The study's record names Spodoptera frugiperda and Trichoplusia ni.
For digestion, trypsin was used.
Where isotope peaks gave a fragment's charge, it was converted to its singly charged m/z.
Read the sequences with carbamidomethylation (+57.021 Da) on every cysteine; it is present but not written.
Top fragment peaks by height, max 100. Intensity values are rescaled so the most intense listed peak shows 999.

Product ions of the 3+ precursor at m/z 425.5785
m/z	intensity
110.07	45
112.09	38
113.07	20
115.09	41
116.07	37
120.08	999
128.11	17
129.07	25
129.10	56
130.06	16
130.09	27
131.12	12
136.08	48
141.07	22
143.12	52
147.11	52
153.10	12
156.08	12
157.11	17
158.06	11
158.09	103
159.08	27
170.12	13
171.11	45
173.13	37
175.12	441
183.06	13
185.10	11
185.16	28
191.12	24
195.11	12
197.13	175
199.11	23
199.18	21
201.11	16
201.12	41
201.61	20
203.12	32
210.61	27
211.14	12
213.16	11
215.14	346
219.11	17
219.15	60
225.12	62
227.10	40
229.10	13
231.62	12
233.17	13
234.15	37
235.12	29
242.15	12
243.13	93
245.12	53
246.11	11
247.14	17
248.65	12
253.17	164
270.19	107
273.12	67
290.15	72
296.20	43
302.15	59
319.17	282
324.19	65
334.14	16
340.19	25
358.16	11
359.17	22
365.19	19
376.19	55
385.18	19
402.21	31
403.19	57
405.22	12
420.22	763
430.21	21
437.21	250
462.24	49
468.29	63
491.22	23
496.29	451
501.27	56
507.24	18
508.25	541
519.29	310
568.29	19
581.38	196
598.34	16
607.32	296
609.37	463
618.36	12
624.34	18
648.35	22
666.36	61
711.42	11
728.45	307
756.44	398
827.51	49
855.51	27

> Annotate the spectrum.
imm R-NH3 at 112.09, imm F at 120.08, internal TG-H2O at 141.07, y1-H2O+ at 157.11, y1-NH3+ at 158.09, internal TG at 159.08, internal VT-CO at 173.13, y1+ at 175.12, internal VT at 201.12, y4-H2O++ at 201.61, y4++ at 210.61, internal EL-CO at 215.14, internal FV-CO at 219.15, internal EL-H2O at 225.12, internal EL at 243.13, y2-NH3+ at 245.12, internal FV at 247.14, b4++ at 248.65, b2-NH3+ at 253.17, b2+ at 270.19, y3-NH3+ at 302.15, y3+ at 319.17, internal PEL at 340.19, y4-H2O+ at 402.21, y4-NH3+ at 403.19, y4+ at 420.22, a4+ at 468.29, b4+ at 496.29, y5-H2O+ at 501.27, y5+ at 519.29, a5+ at 581.38, b5+ at 609.37, y6-H2O+ at 648.35, y6+ at 666.36, a6+ at 728.45, b6+ at 756.44, a7+ at 827.51, b7+ at 855.51

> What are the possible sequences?
IRPELFVTGSR
Est. probability: 0.99

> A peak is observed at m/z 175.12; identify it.
The peak at m/z 175.12 is the ion y1+, which here means the last residue (R), charge 1+.

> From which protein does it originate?
Mannosyl-oligosaccharide glucosidase (LOC118278608, A0A9R0E5N3, Spodoptera frugiperda), residues 485 to 495 (other genes whose proteins hold it: 4).

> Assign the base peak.
The annotation at m/z 120.08 is imm F, which stands for the immonium ion of phenylalanine.